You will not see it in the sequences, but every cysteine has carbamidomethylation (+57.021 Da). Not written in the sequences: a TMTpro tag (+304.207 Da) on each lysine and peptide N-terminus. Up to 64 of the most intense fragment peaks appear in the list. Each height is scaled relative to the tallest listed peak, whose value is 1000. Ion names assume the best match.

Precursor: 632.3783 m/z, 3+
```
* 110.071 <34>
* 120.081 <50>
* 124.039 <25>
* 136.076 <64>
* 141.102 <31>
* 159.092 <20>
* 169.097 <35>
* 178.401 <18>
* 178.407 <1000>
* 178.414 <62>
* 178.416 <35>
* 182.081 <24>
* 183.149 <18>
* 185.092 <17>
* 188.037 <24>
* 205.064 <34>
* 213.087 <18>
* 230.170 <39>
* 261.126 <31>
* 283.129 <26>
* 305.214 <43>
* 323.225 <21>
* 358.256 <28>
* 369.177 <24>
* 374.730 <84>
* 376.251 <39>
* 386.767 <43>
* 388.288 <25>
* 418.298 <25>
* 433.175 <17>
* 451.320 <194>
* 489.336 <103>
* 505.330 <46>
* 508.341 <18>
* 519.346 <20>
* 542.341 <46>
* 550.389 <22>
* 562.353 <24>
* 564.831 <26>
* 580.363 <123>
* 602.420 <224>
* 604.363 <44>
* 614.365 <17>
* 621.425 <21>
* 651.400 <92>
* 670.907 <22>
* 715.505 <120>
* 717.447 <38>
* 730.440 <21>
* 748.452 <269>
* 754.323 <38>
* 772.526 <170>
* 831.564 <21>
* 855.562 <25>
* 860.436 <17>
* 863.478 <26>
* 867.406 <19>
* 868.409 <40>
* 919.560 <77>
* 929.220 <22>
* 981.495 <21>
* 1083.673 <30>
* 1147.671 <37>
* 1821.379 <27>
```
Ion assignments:
- 451.32: y1
- 580.36: y2
- 651.40: y3
- 748.45: y4
- 374.73: y4++
- 863.48: y5
- 376.25: b1
- 489.34: b2
- 602.42: b3
- 715.51: b4
- 772.53: b5
- 919.56: b6
- 1147.67: b8
- 562.35: y2-H2O
- 730.44: y4-H2O
- 855.56: b6-CH4SO
- 1083.67: b8-CH4SO
- 433.18: int(GM(+15.99)LD)
- 305.21: cleaved tag
Candidate: AILLGM(+15.99)LDPAEK
ID confidence: 0.99
Next best: none
Calculated monoisotopic mass: 1894.1095 Da
Precursor mass error: +1.9 ppm
Bonds covered: 11 of 11
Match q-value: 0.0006
Protein match: Peroxiredoxin-6 (PRDX6, P30041)
Protein's organism: Homo sapiens
Measured neutral mass: 1894.113 Da
Order not shown by the fragments: none

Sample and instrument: The biological source of the sample is Homo sapiens. The sample: strain: HCT116; material: cell lysate; extract: soluble fraction after 48-58 °C heat gradient; multiplexed treatments: water control, O-acetyl-ADP-ribose, ADP-ribose, nicotinamide, NAD, AMP (1 mM each). Digestion: trypsin. Instrument = Orbitrap Fusion Lumos; fragmentation = HCD.